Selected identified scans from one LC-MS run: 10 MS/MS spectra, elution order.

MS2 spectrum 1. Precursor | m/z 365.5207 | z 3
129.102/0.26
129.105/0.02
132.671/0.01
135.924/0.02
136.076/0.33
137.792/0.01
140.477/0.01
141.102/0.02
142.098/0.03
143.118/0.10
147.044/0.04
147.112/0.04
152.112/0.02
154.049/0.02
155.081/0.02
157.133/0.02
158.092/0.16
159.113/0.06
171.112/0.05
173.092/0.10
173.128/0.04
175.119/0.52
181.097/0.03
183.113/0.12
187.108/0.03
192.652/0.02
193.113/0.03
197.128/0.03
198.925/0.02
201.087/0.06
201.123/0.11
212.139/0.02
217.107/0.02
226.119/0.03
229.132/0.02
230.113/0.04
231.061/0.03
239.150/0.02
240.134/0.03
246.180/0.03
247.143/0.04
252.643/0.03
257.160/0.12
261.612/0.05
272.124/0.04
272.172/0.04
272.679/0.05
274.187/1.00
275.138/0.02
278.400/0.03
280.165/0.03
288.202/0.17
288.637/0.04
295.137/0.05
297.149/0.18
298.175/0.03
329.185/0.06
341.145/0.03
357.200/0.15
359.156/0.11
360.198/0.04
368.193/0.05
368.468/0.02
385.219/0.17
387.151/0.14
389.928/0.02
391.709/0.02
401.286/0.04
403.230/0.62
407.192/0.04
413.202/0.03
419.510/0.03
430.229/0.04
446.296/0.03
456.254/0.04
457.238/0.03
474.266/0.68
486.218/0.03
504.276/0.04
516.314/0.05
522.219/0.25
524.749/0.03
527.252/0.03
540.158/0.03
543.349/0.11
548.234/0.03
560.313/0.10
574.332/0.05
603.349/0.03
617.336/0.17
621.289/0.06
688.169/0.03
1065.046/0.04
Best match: YKDDVAEVR
Confidence in the match: 99%
Alternatives: n/a
Ion assignments: 136.076 Y immonium, 143.118 VA-CO internal, 158.092 y1-NH3, 171.112 VA internal, 173.092 AE-CO internal, 175.119 y1, 193.113 y3-H2O^2, 201.087 AE internal, 231.061 DD internal, 257.160 y2-NH3, 261.612 b4^2, 274.187 y2, 275.138 b2-NH3, 359.156 KDD internal, 385.219 y3-H2O, 403.230 y3, 407.192 b3, 456.254 y4-H2O, 457.238 y4-NH3, 474.266 y4, 522.219 b4, 621.289 b5

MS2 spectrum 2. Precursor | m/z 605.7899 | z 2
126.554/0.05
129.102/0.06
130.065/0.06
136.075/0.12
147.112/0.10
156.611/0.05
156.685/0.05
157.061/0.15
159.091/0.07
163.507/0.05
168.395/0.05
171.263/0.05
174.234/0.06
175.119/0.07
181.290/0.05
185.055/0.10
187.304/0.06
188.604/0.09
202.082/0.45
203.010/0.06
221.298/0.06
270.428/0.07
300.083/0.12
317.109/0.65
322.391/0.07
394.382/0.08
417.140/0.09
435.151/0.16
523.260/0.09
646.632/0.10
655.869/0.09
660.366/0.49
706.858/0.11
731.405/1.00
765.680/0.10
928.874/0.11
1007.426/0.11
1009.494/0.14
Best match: SNDYAGGQATVK
Confidence in the match: 90%
Alternatives: n/a
Ion assignments: 129.102 y1-H2O, 136.075 Y immonium, 147.112 y1, 185.055 b2-NH3, 202.082 b2, 300.083 b3-NH3, 317.109 b3, 660.366 y7, 731.405 y8, 1009.494 y10

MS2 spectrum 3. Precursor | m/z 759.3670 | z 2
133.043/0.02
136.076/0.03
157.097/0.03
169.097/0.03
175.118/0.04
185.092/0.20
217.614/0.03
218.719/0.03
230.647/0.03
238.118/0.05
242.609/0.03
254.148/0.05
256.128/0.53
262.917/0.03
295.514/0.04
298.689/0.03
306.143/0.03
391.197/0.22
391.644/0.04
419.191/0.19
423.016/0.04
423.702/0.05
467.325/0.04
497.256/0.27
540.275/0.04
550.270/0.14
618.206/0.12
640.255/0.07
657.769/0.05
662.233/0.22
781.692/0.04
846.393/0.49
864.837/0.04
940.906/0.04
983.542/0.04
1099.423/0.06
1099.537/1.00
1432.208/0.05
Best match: SPAYPGVPHDQGHR
Confidence in the match: 90%
Alternatives: n/a
Ion assignments: 136.076 Y immonium, 157.097 a2, 169.097 PA internal, 175.118 y1, 185.092 b2, 238.118 b3-H2O, 254.148 PGV internal, 256.128 b3, 391.197 a4, 419.191 b4, 423.702 y7^2, 497.256 y4, 550.270 y10^2, 846.393 y7, 1099.537 y10

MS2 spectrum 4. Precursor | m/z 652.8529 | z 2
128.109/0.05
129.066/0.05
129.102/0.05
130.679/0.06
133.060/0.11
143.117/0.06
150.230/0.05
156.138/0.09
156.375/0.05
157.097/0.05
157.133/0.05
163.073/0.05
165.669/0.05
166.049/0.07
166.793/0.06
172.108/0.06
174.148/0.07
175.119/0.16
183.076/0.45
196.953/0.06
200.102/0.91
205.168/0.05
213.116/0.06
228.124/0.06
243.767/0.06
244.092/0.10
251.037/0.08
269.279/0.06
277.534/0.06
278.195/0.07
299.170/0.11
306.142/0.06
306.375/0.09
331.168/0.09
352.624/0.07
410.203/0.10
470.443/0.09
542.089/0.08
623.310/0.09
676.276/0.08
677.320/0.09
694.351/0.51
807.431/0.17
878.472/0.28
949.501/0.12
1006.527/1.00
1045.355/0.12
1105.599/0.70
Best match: AQVGAALALYGDR
Confidence in the match: 99%
Alternatives: n/a
Ion assignments: 129.066 GA internal, 129.102 VG-CO internal, 157.097 VG internal, 172.108 a2, 175.119 y1, 183.076 b2-NH3, 200.102 b2, 299.170 b3, 410.203 b5-NH3, 623.310 y5, 677.320 y6-NH3, 694.351 y6, 807.431 y7, 878.472 y8, 949.501 y9, 1006.527 y10, 1105.599 y11

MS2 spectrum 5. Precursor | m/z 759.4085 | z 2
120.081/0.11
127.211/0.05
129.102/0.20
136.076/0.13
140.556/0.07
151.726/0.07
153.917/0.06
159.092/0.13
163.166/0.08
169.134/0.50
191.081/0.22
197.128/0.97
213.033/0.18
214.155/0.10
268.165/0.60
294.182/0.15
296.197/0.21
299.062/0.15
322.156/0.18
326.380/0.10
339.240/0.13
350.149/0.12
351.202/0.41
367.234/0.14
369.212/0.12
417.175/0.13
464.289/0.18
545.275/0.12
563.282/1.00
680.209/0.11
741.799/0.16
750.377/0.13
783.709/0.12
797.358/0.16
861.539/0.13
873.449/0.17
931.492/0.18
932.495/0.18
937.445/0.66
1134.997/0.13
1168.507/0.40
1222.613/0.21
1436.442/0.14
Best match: VPVATIGAVM[Oxidation]PGDFK
Confidence in the match: 90%
Alternatives: n/a
Ion assignments: 120.081 F immonium, 129.102 y1-H2O, 169.134 a2, 197.128 b2, 268.165 PVA internal, 294.182 y2, 296.197 b3, 339.240 a4, 367.234 b4, 369.212 PVAT internal, 417.175 PGDF internal, 545.275 y5-H2O, 563.282 y5, 873.449 y9-CH4SO, 937.445 y9, 1222.613 y12

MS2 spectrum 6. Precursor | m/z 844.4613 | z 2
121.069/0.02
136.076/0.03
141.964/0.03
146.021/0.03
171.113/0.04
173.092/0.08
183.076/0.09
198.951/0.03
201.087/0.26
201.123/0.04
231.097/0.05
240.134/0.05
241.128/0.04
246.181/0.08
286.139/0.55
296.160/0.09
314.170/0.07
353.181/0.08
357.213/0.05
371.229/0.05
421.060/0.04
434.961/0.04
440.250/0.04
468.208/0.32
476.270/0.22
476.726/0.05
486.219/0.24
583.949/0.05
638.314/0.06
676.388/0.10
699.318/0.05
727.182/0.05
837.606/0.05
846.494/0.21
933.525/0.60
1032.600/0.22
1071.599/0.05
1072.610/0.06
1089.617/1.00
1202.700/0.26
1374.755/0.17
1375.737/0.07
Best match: EALGDIGVSGITVTEVK
Confidence in the match: 99%
Alternatives: n/a
Ion assignments: 171.113 LG internal, 173.092 a2, 183.076 b2-H2O, 201.087 b2, 201.123 TV internal, 231.097 TE internal, 246.181 y2, 286.139 LGD internal, 296.160 b3-H2O, 314.170 b3, 353.181 b4-H2O, 357.213 y3-H2O, 371.229 GITV internal, 468.208 b5-H2O, 476.270 y4, 486.219 b5, 638.314 b7-H2O, 676.388 y6, 846.494 y8, 933.525 y9, 1032.600 y10, 1071.599 y11-H2O, 1072.610 y11-H2O 13C, 1089.617 y11, 1202.700 y12, 1374.755 y14

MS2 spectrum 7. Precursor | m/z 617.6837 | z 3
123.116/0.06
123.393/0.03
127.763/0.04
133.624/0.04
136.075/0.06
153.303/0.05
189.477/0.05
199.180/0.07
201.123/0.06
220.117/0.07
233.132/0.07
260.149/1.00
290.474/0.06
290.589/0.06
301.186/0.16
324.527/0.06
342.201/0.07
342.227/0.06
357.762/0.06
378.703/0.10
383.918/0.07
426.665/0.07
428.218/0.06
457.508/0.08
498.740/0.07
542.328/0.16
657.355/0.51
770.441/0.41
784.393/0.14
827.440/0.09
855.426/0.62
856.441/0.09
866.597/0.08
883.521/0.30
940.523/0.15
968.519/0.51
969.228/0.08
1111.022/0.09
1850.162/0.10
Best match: AGAADREIAILLDLQGPK
Confidence in the match: 90%
Alternatives: n/a
Ion assignments: 301.186 y3, 342.201 LLD internal, 428.218 b9^2, 542.328 y5, 657.355 y6, 770.441 y7, 784.393 b8, 827.440 a9, 855.426 b9, 883.521 y8, 940.523 a10, 968.519 b10

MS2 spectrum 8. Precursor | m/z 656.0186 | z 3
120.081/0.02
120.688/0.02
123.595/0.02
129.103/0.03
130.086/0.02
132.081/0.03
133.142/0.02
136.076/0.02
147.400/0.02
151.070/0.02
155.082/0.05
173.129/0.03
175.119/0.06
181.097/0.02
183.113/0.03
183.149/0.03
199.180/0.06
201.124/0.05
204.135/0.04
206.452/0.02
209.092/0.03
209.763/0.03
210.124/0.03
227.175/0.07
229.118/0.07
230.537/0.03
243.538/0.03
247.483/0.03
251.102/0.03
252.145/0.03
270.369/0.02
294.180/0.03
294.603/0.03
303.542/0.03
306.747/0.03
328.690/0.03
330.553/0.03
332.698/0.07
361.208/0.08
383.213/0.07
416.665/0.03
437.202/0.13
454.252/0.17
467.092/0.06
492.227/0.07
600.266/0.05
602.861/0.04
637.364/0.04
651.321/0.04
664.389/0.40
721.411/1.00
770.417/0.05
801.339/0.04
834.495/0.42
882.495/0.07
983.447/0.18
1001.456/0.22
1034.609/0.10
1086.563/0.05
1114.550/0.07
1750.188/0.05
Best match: QPIDYDSLSILGPLAAHR
Confidence in the match: 90%
Alternatives: n/a
Ion assignments: 136.076 Y immonium, 155.082 GP internal, 173.129 SL-CO internal, 175.119 y1, 183.113 SL-H2O internal, 199.180 IL-CO internal, 201.124 SL internal, 209.092 b2-NH3, 227.175 IL internal, 229.118 ID internal, 332.698 y6^2, 361.208 y7^2, 383.213 y3, 437.202 b4-NH3, 454.252 y4, 600.266 b5-NH3, 664.389 y6, 721.411 y7, 801.339 b7-H2O, 834.495 y8, 1001.456 b9-H2O, 1034.609 y10, 1114.550 b10-H2O

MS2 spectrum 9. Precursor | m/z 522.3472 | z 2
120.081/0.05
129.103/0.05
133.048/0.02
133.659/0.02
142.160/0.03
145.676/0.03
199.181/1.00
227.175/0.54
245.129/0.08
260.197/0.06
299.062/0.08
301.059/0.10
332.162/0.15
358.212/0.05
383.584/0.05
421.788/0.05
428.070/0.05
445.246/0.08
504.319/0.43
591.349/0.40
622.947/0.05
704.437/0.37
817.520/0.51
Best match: LIIISPFLK
Confidence in the match: 99%
Alternatives: n/a
Ion assignments: 120.081 F immonium, 129.103 y1-H2O, 199.181 a2, 227.175 b2, 245.129 PF internal, 260.197 y2, 332.162 SPF internal, 358.212 PFL internal, 445.246 ISPF internal, 504.319 y4, 591.349 y5, 704.437 y6, 817.520 y7

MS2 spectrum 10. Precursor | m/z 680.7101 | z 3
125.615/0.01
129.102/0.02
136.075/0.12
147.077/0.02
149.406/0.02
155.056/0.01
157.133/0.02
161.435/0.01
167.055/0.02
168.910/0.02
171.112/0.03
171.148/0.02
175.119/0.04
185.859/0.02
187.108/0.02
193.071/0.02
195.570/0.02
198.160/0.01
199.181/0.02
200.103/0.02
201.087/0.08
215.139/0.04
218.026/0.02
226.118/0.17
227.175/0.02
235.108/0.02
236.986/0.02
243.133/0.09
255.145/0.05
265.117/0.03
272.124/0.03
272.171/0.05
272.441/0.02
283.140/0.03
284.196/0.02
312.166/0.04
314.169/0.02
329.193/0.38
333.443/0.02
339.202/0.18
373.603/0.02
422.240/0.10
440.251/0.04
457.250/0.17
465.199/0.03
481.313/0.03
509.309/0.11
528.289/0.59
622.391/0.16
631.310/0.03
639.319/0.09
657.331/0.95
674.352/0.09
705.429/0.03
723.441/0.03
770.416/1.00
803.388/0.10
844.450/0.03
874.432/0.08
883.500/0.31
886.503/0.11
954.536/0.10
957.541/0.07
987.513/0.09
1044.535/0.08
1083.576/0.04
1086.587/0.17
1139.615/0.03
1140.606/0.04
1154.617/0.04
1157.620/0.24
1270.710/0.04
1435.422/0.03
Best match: LGLPQITYAEAILEAQGPR
Confidence in the match: 99%
Alternatives: n/a
Ion assignments: 136.075 Y immonium, 171.112 b2, 175.119 y1, 199.181 IL-CO internal, 200.103 AQ internal, 201.087 AE internal, 215.139 IT internal, 226.118 PQ internal, 227.175 IL internal, 235.108 YA internal, 243.133 LE internal, 255.145 y2-NH3, 265.117 TY internal, 272.124 AEA internal, 272.171 y2, 283.140 QGP internal, 284.196 b3, 312.166 y3-NH3, 314.169 EAI internal, 329.193 y3, 339.202 LPQ internal, 440.251 PQIT internal, 457.250 y4, 465.199 TYAE internal, 481.313 a5, 509.309 b5, 528.289 y5, 622.391 b6, 639.319 y6-H2O, 657.331 y6, 674.352 PQITYA internal, 705.429 b7-H2O, 723.441 b7, 770.416 y7, 883.500 y8, 886.503 b8, 954.536 y9, 957.541 b9, 1083.576 y10, 1086.587 b10, 1139.615 b11-H2O, 1154.617 y11, 1157.620 b11, 1270.710 b12

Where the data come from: The specimen is from Candidatus Thiodictyon syntrophicum str. Cad16. Purple sulfur bacterium str. Cad16T cultures were incubated in dialysis bags in the Lake Cadagno chemocline for three months. Samples were taken during day (light) and night (dark) to compare the proteome by label-free quantitative proteomics. Cell pellets lysed in sodium deoxycholate, sonicated, digested with iST kit; nanoLC C18 column, Q Exactive DDA, label-free quantification with MaxQuant. Sample conditions: strain: Cad16T; genome: GCA_002813775.1; material: cells from in situ dialysis bag culture; medium: autotrophic Pfennig's medium II; setting: Lake Cadagno chemocline, in situ. Protease for the digest: trypsin. Which instrument and fragmentation? Q Exactive and HCD.